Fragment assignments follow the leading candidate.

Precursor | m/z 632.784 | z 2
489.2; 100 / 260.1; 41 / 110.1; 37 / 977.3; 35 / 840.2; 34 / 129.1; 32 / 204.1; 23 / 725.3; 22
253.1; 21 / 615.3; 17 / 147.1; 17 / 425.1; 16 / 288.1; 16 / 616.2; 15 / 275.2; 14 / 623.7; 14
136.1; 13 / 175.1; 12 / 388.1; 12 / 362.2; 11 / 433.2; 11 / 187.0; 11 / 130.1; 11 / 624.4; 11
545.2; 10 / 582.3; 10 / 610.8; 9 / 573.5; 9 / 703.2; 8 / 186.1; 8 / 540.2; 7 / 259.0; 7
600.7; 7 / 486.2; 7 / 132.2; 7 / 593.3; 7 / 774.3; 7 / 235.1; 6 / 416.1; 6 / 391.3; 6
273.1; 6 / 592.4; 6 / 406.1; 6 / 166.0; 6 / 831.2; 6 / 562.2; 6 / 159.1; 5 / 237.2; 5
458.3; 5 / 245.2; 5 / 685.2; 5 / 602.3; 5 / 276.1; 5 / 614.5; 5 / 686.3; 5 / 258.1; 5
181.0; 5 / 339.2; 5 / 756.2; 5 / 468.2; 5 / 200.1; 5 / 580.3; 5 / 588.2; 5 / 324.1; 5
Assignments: {"y1 +K": 147.1, "y2 +G": 204.1, "y3 +A": 275.2, "y4 +S": 362.2, "y5 +A": 433.2, "y6 +E": 562.2, "y7 +Y": 725.3, "y8 +D": 840.2, "y9 +H": 977.3, "y9²⁺": 489.2, "y10²⁺ +W": 582.3, "b2 +TW": 288.1, "b3 +H": 425.1, "b4 +D": 540.2, "b5 +Y": 703.2, "y1-H2O": 129.1, "y2-H2O": 186.1, "y2-NH3": 187.0, "y3-NH3": 258.1, "y5-NH3": 416.1, "y6-NH3": 545.2, "y10-H2O²⁺": 573.5, "b5-H2O": 685.2, "a2": 260.1, "parent-H2O²⁺": 623.7, "Imm-H": 110.1, "Imm-Y": 136.1, "Imm-W": 159.1}
Leading candidate: TWHDYEASAGK (99%)
PTMs: none
Molecular formula: C56H77N15O19
Calculated mass: 1263.5520 Da
Precursor neutral mass: 1263.553 Da
Stretches of unproven order: none

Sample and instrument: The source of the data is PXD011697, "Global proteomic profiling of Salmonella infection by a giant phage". The sample under study is from Salmonella phage SPN3US. Digest: trypsin. Acquired on Orbitrap Fusion Lumos. Fragments were measured at unit resolution, so match them within 0.5 m/z.